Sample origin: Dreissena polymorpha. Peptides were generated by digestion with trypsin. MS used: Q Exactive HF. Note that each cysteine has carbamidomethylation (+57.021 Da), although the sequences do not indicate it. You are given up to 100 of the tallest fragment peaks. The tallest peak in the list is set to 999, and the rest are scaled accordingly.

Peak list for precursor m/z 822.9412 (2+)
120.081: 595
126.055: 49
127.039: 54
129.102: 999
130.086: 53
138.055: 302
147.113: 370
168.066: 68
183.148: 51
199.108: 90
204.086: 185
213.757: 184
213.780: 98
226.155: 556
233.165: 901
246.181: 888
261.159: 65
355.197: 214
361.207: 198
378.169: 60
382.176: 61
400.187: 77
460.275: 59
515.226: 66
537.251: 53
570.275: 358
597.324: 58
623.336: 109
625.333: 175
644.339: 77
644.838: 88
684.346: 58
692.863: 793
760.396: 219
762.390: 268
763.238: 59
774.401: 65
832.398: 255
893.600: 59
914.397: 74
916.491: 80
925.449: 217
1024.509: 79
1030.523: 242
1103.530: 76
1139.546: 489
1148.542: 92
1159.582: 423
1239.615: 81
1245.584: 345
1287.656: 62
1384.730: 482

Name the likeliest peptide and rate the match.
FIPKENGVHYVDVK
Probability: 99%

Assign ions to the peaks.
120.081: Imm-F; 129.102: y1-H2O; 130.086: y1-NH3; 147.113: y1; 226.155: int. PK; 233.165: a2; 246.181: y2; 261.159: b2; 355.197: int. PKE; 361.207: y3; 460.275: y4; 515.226: int. HYVD; 623.336: y5; 625.333: int. PKENGV; 644.339: y11^2; 644.838: y11^2 13C; 684.346: y12-NH3^2; 692.863: y12^2; 760.396: y6; 916.491: y8; 1030.523: y9; 1159.582: y10; 1287.656: y11; 1384.730: y12

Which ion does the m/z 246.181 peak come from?
Assignment for m/z 246.181: y2, i.e. the last 2 residues (VK), charge 1+.

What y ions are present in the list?
y1, y2, y3, y4, y5, y6, y8, y9, y10, y11 and y12.

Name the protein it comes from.
Filamin-A (DPMN_032751, A0A9D4RKE0), residues 601 to 614.